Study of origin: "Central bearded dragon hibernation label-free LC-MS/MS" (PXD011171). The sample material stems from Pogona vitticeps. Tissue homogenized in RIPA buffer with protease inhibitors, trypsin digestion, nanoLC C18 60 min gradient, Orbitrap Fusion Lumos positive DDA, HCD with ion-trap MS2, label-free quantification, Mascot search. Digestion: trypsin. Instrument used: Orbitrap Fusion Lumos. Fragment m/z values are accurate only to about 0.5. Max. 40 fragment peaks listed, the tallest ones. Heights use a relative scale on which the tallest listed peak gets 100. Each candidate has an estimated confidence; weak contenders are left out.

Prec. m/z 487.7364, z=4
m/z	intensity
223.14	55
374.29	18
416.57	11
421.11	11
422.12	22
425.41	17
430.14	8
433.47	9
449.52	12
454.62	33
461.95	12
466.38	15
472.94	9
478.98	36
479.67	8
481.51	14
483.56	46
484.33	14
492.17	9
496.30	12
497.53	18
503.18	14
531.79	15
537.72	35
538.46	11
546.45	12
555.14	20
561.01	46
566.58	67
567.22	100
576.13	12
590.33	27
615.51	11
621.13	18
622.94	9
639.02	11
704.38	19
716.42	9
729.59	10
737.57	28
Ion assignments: 223.14 -> a2, 483.56 -> precursor-18(4+), 537.72 -> y13(3+), 737.57 -> y12(2+), 590.33 -> y5, 704.38 -> y6, 374.29 -> y3, 503.18 -> y4, 481.51 -> y8(2+), 449.52 -> y11(3+), 622.94 -> b10(2+), 492.17 -> y12(3+), 430.14 -> b7(2+)
Best match: SYSHQRVEEKNSEAQR 99%
Modified residues: none | Molecular formula: C79H126N28O30 | Theoretical neutral mass: 1946.9195 Da | Precursor error: -1.5 ppm | Share of listed intensity explained: 34% | Cleavages seen: 9 of 15 | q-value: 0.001 | Source protein: Protein FAM171A2 isoform X1 (FAM171A2, A0A6J0U2Y1) | Protein's organism: Pogona vitticeps | Precursor neutral mass: 1946.916 Da